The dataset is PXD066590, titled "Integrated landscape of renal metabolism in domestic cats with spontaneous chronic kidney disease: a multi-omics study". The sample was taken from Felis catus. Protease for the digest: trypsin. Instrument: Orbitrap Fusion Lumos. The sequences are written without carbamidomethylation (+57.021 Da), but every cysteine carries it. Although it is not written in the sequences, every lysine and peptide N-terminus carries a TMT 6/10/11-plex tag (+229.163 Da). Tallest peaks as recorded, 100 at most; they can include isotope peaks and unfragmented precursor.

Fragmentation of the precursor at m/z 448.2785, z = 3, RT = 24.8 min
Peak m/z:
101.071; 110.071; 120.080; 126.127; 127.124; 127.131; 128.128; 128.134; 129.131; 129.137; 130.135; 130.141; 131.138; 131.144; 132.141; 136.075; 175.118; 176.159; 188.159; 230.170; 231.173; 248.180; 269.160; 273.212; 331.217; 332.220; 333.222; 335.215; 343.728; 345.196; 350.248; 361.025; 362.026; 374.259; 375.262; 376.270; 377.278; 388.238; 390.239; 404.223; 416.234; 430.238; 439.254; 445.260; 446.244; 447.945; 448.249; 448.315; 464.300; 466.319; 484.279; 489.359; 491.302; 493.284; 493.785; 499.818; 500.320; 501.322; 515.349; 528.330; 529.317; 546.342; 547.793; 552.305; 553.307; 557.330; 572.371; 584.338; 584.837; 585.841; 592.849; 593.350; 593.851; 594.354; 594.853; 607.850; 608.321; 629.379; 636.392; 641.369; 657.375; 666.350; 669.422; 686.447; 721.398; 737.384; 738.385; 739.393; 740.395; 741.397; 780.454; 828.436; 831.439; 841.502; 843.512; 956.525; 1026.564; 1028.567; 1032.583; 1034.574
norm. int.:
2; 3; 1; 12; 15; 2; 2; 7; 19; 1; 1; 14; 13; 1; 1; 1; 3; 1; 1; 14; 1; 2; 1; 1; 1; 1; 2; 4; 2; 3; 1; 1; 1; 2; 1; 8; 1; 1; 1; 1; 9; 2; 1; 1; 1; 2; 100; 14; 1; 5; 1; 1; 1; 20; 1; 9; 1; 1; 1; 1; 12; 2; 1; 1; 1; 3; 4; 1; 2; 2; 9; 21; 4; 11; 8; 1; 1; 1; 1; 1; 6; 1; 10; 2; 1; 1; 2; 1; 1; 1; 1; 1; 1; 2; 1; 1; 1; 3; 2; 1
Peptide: DALQPGRK - high, 98%
Formula: C53[13C]8H105N15[15N]2O16
Monoisotopic mass: 1341.8134 Da
Explained intensity: 41%
Bond coverage: 5 of 7
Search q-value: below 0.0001
Species: Felis catus
Measured neutral mass: 1341.814 Da
Peak identities: 101.07 [Q immonium], 126.13 [reporter], 127.12 [reporter], 127.13 [reporter], 128.13 [reporter], 128.13 [reporter], 129.13 [reporter], 129.14 [reporter], 130.14 [reporter], 130.14 [reporter], 131.14 [reporter], 131.14 [reporter], 132.14 [reporter M+1], 230.17 [intact tag], 231.17 [intact tag M+1], 335.22 [y4-NH3^2], 343.73 [y4^2], 345.20 [b1], 376.27 [y1], 388.24 [a2], 416.23 [b2], 464.30 [y6^2], 484.28 [b7^2], 491.30 [y7-NH3^2], 499.82 [y7^2], 500.32 [y7^2 M+1], 501.32 [a3], 515.35 [y2-NH3], 529.32 [b3], 572.37 [y3-NH3], 629.38 [a4], 657.38 [b4], 669.42 [y4-NH3], 686.45 [y4]